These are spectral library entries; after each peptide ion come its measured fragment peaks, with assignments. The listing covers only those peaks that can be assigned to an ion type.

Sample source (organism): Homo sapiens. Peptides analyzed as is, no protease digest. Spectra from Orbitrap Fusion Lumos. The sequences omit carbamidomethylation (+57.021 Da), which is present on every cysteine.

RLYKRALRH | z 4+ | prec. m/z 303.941
110.071	567 [immonium H]
112.087	210 [immonium R-NH3]
136.076	1000 [immonium Y]
156.076	442 [y1]
242.197	409 [a2]
270.192	408 [b2]
382.236	98 [y6-NH3²⁺]
394.748	60 [b6²⁺]
405.260	108 [a3]
425.263	43 [y3]
433.256	80 [b3]
472.283	73 [y7²⁺]
496.297	52 [y4]
780.493	389 [y6]
Est. probability: 0.99

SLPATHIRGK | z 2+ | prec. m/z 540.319
129.102	270 [y1-H2O]
147.113	27 [y1]
173.128	90 [a2]
201.123	29 [b2]
270.144	12 [int(PAT)]
473.320	16 [y4]
610.375	28 [y5]
711.424	76 [y6]
782.460	39 [y7]
861.503	89 [y8-H2O]
879.514	1000 [y8]
Est. probability: 0.99